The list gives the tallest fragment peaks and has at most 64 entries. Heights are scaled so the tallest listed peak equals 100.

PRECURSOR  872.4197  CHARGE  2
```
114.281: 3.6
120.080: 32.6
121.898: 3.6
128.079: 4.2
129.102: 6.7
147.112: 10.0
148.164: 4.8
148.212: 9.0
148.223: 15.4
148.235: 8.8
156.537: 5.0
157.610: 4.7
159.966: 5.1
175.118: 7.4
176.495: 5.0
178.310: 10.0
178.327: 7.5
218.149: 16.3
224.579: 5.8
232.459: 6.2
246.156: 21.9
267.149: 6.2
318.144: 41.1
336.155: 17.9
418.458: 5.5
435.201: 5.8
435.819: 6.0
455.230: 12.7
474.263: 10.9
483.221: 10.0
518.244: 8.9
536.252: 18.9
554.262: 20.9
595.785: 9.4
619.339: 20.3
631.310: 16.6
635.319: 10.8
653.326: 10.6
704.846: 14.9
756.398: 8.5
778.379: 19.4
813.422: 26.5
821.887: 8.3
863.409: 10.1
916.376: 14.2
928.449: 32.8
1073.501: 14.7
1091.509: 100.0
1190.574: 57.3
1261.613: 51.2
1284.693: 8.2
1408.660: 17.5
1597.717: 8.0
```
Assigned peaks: y(1) 147.112, y(2) 218.149, y(7) 619.339, y(8) 756.398, y(9) 813.422, y(10) 928.449, y(11) 1091.509, y(12) 1190.574, y(12)^2 595.785, y(13) 1261.613, y(13)^2 631.310, y(14) 1408.660, y(14)^2 704.846, y(15)^2 778.379, y(16)^2 821.887, b(3) 336.155, b(4) 483.221, b(5) 554.262, b(6) 653.326, b(16) 1597.717, y(1)-18 129.102, y(11)-18 1073.501, b(3)-18 318.144, b(5)-18 536.252, b(6)-18 635.319, a(4) 455.230, parent-18^2 863.409, imm F 120.080
Peptide matches: {"TSFFAVYDGHGGSTVAK": "99%"}
Bonds covered: 12 of 16

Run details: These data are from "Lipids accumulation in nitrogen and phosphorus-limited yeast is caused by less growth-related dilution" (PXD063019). The study's record names Yarrowia lipolytica and Rhodotorula toruloides. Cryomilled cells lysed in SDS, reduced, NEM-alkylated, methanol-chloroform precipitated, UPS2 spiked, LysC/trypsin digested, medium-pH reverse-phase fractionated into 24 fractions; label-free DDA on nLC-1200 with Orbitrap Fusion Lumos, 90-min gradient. Experimental condition: strain: IFO0880; material: cells; method: label-free data-dependent acquisition, Orbitrap Fusion Lumos. The protein sample was treated with trypsin for digestion. These are HCD spectra.